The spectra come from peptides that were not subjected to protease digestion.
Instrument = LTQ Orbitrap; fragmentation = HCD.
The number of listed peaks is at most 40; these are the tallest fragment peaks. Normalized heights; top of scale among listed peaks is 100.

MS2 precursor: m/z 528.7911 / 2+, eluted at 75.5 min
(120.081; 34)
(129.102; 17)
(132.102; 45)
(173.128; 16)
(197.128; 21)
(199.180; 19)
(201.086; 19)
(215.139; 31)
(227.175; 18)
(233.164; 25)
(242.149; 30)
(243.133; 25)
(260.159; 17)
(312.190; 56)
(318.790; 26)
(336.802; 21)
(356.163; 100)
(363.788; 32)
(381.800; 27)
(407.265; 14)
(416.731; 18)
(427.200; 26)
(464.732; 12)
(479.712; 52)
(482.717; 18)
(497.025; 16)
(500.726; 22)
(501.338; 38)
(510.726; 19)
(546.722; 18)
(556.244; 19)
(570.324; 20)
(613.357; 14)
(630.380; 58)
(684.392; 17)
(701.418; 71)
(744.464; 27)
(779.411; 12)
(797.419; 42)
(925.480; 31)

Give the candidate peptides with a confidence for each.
{"[-17.0265]-QLMAEKLQL": "99%"}

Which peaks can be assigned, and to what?
y1 132.102, a2 197.128, internal AE 201.086, y2-H2O 242.149, y2-NH3 243.133, y2 260.159, b3 356.163, y7²⁺ 416.731, b4 427.200, y4 501.338, b5 556.244, y5-NH3 613.357, y5 630.380, y6-NH3 684.392, y6 701.418, b7-H2O 779.411, b7 797.419, b8 925.480

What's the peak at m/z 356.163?
m/z 356.163 is identified as b3, representing the first 3 residues (QLM), charge 1+.